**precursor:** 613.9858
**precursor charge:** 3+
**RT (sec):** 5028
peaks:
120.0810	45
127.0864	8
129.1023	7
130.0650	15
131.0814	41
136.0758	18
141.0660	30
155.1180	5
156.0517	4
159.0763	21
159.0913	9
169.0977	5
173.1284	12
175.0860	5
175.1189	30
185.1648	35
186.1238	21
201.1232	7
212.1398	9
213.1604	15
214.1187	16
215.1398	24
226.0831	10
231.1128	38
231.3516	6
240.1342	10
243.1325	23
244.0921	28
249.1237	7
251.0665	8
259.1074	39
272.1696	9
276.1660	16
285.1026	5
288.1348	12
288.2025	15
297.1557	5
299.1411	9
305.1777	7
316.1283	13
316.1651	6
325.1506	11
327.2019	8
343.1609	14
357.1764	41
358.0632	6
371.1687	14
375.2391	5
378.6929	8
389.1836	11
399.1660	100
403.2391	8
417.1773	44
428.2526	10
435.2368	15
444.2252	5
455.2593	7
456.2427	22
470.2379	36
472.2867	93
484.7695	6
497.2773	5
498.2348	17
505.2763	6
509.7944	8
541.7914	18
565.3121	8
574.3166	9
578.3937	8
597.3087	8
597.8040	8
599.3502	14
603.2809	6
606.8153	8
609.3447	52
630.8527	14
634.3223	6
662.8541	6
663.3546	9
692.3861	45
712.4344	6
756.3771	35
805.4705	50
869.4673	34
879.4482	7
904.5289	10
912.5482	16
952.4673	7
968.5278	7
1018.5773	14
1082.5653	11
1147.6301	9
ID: [-17.0265]-QFGTVLENVIM[+15.9949]HPVTR
Certainty: confident
Mods: cyclisation to pyroglutamate on the N-terminus and oxidation on M11
Formula: C82H130N22O24S
Calculated monoisotopic mass: 1838.9349 Da
Precursor error: +0.4 ppm
Share of listed intensity explained: 77%
Backbone bonds with an ion: 13 of 15
Taxon: Salpingoeca rosetta
Neutral mass: 1838.936 Da
Residues whose order the peaks leave open: Q1-F2, L6-E7
Fragment ions:
- y1, 175.12
- y2, 276.17
- y3, 375.24
- y4, 472.29
- y5, 609.34
- y5²⁺, 305.18
- y6, 756.38
- y6²⁺, 378.69
- y7, 869.47
- y7²⁺, 435.24
- y8, 968.53
- y8²⁺, 484.77
- y9, 1082.57
- y9²⁺, 541.79
- y11²⁺, 662.85
- b2, 259.11
- b3, 316.13
- b4, 417.18
- y4-NH3, 455.26
- y6-CH4SO, 692.39
- y7-CH4SO, 805.47
- y7-CH4SO²⁺, 403.24
- y8-CH4SO, 904.53
- y9-CH4SO, 1018.58
- y9-CH4SO²⁺, 509.79
- y10-H2O²⁺, 597.31
- y10-NH3²⁺, 597.80
- y11-CH4SO²⁺, 630.85
- b4-H2O, 399.17
- b5-H2O, 498.23
- a2, 231.11
- a3, 288.13
- a4, 389.18
- int. GT-CO, 131.08
- int. GT-H2O, 141.07
- int. GT, 159.08
- int. TV-CO, 173.13
- int. VL-CO, 185.16
- int. NV-CO, 186.12
- int. TV, 201.12
- int. VL, 213.16
- int. NV, 214.12
- int. LE-CO, 215.14
- int. EN-H2O, 226.08
- int. LE, 243.13
- int. EN, 244.09
- int. M[+15.9949]H, 285.10
- int. ENV-H2O, 325.15
- int. NVI, 327.20
- int. ENV, 343.16
- int. LEN, 357.18
- int. VLEN, 456.24
- F immonium, 120.08

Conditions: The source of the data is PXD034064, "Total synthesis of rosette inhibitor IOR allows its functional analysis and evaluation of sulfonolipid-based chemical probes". Peptides were produced with trypsin as the protease.